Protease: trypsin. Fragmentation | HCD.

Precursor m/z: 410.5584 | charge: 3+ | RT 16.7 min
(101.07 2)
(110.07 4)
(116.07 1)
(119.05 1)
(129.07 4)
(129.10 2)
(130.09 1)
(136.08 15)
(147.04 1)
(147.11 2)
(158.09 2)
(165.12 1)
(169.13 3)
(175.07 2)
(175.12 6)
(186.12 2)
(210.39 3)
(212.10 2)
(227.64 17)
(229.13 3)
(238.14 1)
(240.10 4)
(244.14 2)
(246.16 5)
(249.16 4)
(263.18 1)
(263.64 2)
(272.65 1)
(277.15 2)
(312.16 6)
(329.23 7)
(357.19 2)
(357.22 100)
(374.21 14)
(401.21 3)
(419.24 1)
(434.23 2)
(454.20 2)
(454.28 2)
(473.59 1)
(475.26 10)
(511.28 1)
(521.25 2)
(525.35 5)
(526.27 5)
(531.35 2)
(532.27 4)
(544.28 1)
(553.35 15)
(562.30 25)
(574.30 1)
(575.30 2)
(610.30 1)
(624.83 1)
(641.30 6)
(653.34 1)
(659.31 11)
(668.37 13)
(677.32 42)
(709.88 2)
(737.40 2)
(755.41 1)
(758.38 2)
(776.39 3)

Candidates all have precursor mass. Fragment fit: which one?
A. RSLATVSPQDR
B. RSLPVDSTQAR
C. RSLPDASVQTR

(B)
Matches (b and y ions) = 3 for A, 15 for B and 6 for C.

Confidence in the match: 0.99
Interpreted peaks:
175.12: y1
246.16: y2
374.21: y3
475.26: y4
238.14: y4++
562.30: y5
677.32: y6
776.39: y7
244.14: b2
357.22: b3
454.28: b4
227.64: b4++
553.35: b5
668.37: b6
755.41: b7
158.09: y1-NH3
229.13: y2-NH3
357.19: y3-NH3
544.28: y5-H2O
272.65: y5-H2O++
659.31: y6-H2O
758.38: y7-H2O
737.40: b7-H2O
329.23: a3
525.35: a5
312.16: int. PVD
101.07: imm(Q)